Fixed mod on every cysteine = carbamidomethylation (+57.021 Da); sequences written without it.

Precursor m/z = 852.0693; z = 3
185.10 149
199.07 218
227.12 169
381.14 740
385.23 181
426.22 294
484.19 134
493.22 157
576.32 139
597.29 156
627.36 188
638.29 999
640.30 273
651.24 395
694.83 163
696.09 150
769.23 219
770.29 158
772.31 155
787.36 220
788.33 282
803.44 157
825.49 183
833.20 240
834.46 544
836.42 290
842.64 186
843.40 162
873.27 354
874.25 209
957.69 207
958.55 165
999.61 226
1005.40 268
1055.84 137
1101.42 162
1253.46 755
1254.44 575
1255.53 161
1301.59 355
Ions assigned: none made
Top candidate: unassigned

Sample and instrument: Sample source (organism): Homo sapiens. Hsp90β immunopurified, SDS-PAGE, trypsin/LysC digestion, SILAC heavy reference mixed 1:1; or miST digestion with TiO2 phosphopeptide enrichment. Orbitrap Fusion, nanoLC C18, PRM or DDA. Instrument | Orbitrap Fusion. Fragment m/z values are accurate only to about 0.5.